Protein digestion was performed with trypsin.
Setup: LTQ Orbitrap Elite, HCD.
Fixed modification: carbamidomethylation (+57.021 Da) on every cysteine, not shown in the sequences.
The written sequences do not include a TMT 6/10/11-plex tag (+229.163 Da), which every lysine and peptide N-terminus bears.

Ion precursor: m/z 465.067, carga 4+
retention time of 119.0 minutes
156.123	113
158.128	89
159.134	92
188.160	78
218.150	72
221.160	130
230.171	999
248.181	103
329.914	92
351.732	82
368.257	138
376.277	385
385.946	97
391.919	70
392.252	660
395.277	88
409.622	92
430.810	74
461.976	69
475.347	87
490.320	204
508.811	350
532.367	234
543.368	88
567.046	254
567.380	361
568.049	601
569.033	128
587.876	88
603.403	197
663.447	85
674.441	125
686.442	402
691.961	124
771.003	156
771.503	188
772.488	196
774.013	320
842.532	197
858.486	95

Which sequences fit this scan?
AKKPAAAGVK
Confidence: 0.99

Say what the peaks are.
230.17 is cleaved tag, 376.28 is y1, 395.28 is b5+++, 475.35 is y2, 532.37 is y3, 603.40 is y4, 663.45 is b7++, 674.44 is y5, 691.96 is b8++, 842.53 is y7

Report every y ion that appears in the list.
y1, y2, y3, y4, y5 and y7.

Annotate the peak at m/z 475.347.
That's y2 at m/z 475.347, in other words the last 2 residues (VK), charge 1+.

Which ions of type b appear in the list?
b5, b7 and b8.

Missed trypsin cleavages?
1 missed: after K2.